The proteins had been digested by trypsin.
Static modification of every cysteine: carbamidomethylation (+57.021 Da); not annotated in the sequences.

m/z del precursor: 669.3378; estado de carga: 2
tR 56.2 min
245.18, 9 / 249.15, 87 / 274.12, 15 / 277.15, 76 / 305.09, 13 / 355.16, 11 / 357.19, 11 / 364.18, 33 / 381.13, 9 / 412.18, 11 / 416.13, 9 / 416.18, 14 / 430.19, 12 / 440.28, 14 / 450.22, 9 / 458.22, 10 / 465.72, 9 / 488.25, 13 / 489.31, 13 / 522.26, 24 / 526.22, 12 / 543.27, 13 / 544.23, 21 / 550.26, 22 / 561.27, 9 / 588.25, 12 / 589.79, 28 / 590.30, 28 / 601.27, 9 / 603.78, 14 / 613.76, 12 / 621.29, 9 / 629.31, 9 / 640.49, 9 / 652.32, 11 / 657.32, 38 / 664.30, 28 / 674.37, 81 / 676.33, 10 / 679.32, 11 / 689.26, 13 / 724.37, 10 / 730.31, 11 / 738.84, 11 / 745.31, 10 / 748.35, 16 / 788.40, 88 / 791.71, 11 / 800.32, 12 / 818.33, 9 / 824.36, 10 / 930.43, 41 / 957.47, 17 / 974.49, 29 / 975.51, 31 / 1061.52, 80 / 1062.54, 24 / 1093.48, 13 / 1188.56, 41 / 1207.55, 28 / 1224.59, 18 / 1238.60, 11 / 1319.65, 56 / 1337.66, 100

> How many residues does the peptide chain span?
Peptide length = 11 residues.

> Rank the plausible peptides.
LYSWNGEDKLI
Estimated confidence: confident, 99%

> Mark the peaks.
precursor at 1337.66 | y7 at 788.40 | a2 at 249.15 | y6 at 674.37 | y9 at 1061.52 | b2 at 277.15 | b10-H2O at 1188.56 | b3 at 364.18 | y8 at 974.49 | y10-NH3 at 1207.55 | b5 at 664.30 | y9-H2O++ at 522.26 | b4 at 550.26 | y10 at 1224.59 | y8-NH3 at 957.47 | b10++ at 603.78 | b9 at 1093.48 | internal GEDK at 430.19 | internal NGED at 416.13 | y2 at 245.18